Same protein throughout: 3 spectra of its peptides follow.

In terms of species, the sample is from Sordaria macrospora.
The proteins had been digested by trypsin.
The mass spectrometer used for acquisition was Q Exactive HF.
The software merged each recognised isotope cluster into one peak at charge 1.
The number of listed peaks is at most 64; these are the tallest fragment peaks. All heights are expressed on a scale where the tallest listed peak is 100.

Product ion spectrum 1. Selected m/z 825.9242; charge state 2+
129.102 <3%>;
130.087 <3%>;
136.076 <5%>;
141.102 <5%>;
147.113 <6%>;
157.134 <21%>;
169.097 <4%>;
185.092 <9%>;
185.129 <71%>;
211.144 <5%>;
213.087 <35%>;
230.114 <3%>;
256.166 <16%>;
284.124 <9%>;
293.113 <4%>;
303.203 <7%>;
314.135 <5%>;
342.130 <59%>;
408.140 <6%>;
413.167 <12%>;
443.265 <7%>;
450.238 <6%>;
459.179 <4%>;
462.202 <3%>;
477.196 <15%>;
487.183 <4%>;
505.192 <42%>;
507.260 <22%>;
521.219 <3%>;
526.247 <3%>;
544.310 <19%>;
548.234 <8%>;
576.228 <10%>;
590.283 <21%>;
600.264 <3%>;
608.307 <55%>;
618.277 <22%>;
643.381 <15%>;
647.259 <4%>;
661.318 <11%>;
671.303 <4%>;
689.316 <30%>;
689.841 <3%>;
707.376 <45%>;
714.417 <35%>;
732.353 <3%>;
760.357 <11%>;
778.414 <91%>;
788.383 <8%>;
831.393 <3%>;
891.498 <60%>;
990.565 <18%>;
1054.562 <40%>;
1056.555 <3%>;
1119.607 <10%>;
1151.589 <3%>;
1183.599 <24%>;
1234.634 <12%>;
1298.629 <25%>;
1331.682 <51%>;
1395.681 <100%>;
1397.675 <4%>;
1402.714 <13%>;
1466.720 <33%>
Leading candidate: IAAPDEYLAVTGM[Oxidation]GVK, near certain, 99%
Identified fragments:
129.102 <3%> <y1-H2O>;
130.087 <3%> <y1-NH3>;
136.076 <5%> <imm(Y)>;
141.102 <5%> <internal AP-CO>;
147.113 <6%> <y1>;
157.134 <21%> <a2>;
169.097 <4%> <internal AP>;
185.092 <9%> <internal PD-CO>;
185.129 <71%> <b2>;
211.144 <5%> <n/a>;
213.087 <35%> <internal PD>;
230.114 <3%> <n/a>;
256.166 <16%> <b3>;
284.124 <9%> <internal APD>;
293.113 <4%> <internal EY>;
303.203 <7%> <y3>;
314.135 <5%> <n/a>;
342.130 <59%> <internal PDE>;
408.140 <6%> <internal DEY>;
413.167 <12%> <internal APDE>;
443.265 <7%> <y5-CH4SO>;
450.238 <6%> <y4>;
459.179 <4%> <n/a>;
462.202 <3%> <n/a>;
477.196 <15%> <n/a>;
487.183 <4%> <n/a>;
505.192 <42%> <internal PDEY>;
507.260 <22%> <y5>;
521.219 <3%> <n/a>;
526.247 <3%> <n/a>;
544.310 <19%> <y6-CH4SO>;
548.234 <8%> <n/a>;
576.228 <10%> <n/a>;
590.283 <21%> <n/a>;
600.264 <3%> <n/a>;
608.307 <55%> <y6>;
618.277 <22%> <internal PDEYL>;
643.381 <15%> <y7-CH4SO>;
647.259 <4%> <n/a>;
661.318 <11%> <n/a>;
671.303 <4%> <n/a>;
689.316 <30%> <internal PDEYLA>;
689.841 <3%> <n/a>;
707.376 <45%> <y7>;
714.417 <35%> <y8-CH4SO>;
732.353 <3%> <a7>;
760.357 <11%> <b7>;
778.414 <91%> <y8>;
788.383 <8%> <n/a>;
831.393 <3%> <n/a>;
891.498 <60%> <y9>;
990.565 <18%> <y10-CH4SO>;
1054.562 <40%> <y10>;
1056.555 <3%> <n/a>;
1119.607 <10%> <y11-CH4SO>;
1151.589 <3%> <n/a>;
1183.599 <24%> <y11>;
1234.634 <12%> <y12-CH4SO>;
1298.629 <25%> <y12>;
1331.682 <51%> <y13-CH4SO>;
1395.681 <100%> <y13>;
1397.675 <4%> <n/a>;
1402.714 <13%> <y14-CH4SO>;
1466.720 <33%> <y14>

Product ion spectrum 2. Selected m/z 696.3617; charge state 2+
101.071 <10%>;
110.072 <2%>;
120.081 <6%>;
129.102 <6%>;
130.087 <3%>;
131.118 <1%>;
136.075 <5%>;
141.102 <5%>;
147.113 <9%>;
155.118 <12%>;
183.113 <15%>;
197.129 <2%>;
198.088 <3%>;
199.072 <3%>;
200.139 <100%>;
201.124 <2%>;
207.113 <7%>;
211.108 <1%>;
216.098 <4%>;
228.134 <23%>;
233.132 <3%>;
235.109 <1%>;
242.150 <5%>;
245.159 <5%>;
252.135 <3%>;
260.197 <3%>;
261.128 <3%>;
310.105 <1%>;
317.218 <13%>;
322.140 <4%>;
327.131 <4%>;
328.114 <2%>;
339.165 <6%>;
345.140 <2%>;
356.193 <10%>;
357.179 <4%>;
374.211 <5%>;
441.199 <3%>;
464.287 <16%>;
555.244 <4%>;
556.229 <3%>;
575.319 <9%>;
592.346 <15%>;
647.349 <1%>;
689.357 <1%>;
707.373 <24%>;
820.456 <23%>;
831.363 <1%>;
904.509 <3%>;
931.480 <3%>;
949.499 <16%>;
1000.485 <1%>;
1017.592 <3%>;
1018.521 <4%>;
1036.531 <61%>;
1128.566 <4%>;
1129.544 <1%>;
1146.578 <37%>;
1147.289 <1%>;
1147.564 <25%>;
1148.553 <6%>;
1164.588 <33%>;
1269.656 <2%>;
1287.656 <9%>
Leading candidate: NIQSELDQFGLK, near certain, 99%
Identified fragments:
101.071 <10%> <imm(Q)>;
110.072 <2%> <n/a>;
120.081 <6%> <imm(F)>;
129.102 <6%> <y1-H2O>;
130.087 <3%> <y1-NH3>;
131.118 <1%> <n/a>;
136.075 <5%> <n/a>;
141.102 <5%> <n/a>;
147.113 <9%> <y1>;
155.118 <12%> <n/a>;
183.113 <15%> <n/a>;
197.129 <2%> <n/a>;
198.088 <3%> <internal QS-H2O>;
199.072 <3%> <n/a>;
200.139 <100%> <a2>;
201.124 <2%> <n/a>;
207.113 <7%> <n/a>;
211.108 <1%> <b2-NH3>;
216.098 <4%> <internal QS>;
228.134 <23%> <b2>;
233.132 <3%> <n/a>;
235.109 <1%> <n/a>;
242.150 <5%> <internal IQ>;
245.159 <5%> <n/a>;
252.135 <3%> <n/a>;
260.197 <3%> <y2>;
261.128 <3%> <n/a>;
310.105 <1%> <n/a>;
317.218 <13%> <y3>;
322.140 <4%> <n/a>;
327.131 <4%> <internal QSE-H2O>;
328.114 <2%> <n/a>;
339.165 <6%> <b3-NH3>;
345.140 <2%> <internal QSE>;
356.193 <10%> <b3>;
357.179 <4%> <internal LDQ>;
374.211 <5%> <n/a>;
441.199 <3%> <n/a>;
464.287 <16%> <y4>;
555.244 <4%> <b5-NH3>;
556.229 <3%> <n/a>;
575.319 <9%> <y5-NH3>;
592.346 <15%> <y5>;
647.349 <1%> <n/a>;
689.357 <1%> <y6-H2O>;
707.373 <24%> <y6>;
820.456 <23%> <y7>;
831.363 <1%> <n/a>;
904.509 <3%> <n/a>;
931.480 <3%> <n/a>;
949.499 <16%> <y8>;
1000.485 <1%> <n/a>;
1017.592 <3%> <n/a>;
1018.521 <4%> <y9-H2O>;
1036.531 <61%> <y9>;
1128.566 <4%> <n/a>;
1129.544 <1%> <n/a>;
1146.578 <37%> <y10-H2O>;
1147.289 <1%> <n/a>;
1147.564 <25%> <y10-NH3>;
1148.553 <6%> <n/a>;
1164.588 <33%> <y10>;
1269.656 <2%> <n/a>;
1287.656 <9%> <n/a>

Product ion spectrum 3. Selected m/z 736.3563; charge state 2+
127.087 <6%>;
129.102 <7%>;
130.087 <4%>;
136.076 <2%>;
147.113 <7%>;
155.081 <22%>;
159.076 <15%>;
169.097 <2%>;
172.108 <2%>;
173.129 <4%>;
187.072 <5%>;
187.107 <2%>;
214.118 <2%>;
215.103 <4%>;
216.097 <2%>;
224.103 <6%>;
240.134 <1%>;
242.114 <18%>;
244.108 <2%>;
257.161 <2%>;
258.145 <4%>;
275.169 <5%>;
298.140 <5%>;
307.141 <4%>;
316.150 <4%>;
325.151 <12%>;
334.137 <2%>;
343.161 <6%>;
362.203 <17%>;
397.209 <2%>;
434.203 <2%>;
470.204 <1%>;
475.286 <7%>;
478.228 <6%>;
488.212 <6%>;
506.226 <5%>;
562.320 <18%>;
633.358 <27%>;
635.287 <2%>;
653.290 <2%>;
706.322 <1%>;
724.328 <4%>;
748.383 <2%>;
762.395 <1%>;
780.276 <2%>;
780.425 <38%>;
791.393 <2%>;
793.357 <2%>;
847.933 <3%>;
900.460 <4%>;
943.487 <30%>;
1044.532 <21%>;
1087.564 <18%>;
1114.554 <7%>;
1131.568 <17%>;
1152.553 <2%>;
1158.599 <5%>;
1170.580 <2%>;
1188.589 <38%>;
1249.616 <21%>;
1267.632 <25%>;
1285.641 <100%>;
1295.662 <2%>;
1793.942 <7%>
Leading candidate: DAPGSTYFASLSQK, near certain, 99%
Identified fragments:
127.087 <6%> <internal PG-CO>;
129.102 <7%> <y1-H2O>;
130.087 <4%> <y1-NH3>;
136.076 <2%> <imm(Y)>;
147.113 <7%> <y1>;
155.081 <22%> <internal PG>;
159.076 <15%> <a2>;
169.097 <2%> <internal AP>;
172.108 <2%> <n/a>;
173.129 <4%> <n/a>;
187.072 <5%> <b2>;
187.107 <2%> <n/a>;
214.118 <2%> <n/a>;
215.103 <4%> <n/a>;
216.097 <2%> <internal SQ>;
224.103 <6%> <internal PGS-H2O>;
240.134 <1%> <n/a>;
242.114 <18%> <internal PGS>;
244.108 <2%> <n/a>;
257.161 <2%> <y2-H2O>;
258.145 <4%> <y2-NH3>;
275.169 <5%> <y2>;
298.140 <5%> <n/a>;
307.141 <4%> <n/a>;
316.150 <4%> <n/a>;
325.151 <12%> <n/a>;
334.137 <2%> <n/a>;
343.161 <6%> <internal PGST>;
362.203 <17%> <y3>;
397.209 <2%> <n/a>;
434.203 <2%> <n/a>;
470.204 <1%> <n/a>;
475.286 <7%> <y4>;
478.228 <6%> <n/a>;
488.212 <6%> <n/a>;
506.226 <5%> <internal PGSTY>;
562.320 <18%> <y5>;
633.358 <27%> <y6>;
635.287 <2%> <n/a>;
653.290 <2%> <internal PGSTYF>;
706.322 <1%> <n/a>;
724.328 <4%> <n/a>;
748.383 <2%> <n/a>;
762.395 <1%> <n/a>;
780.276 <2%> <n/a>;
780.425 <38%> <y7>;
791.393 <2%> <n/a>;
793.357 <2%> <n/a>;
847.933 <3%> <n/a>;
900.460 <4%> <n/a>;
943.487 <30%> <y8>;
1044.532 <21%> <y9>;
1087.564 <18%> <n/a>;
1114.554 <7%> <n/a>;
1131.568 <17%> <y10>;
1152.553 <2%> <n/a>;
1158.599 <5%> <n/a>;
1170.580 <2%> <y11-H2O>;
1188.589 <38%> <y11>;
1249.616 <21%> <n/a>;
1267.632 <25%> <y12-H2O>;
1285.641 <100%> <y12>;
1295.662 <2%> <n/a>;
1793.942 <7%> <n/a>

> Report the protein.
Band 7 domain-containing protein (SMACR_07504, A0A8S8ZGI3).

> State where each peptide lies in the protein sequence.
IAAPDEYLAVTGMGVK (6-21), NIQSELDQFGLK (181-192), DAPGSTYFASLSQK (203-216).

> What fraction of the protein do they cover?
7%, that is 42 of 567 residues.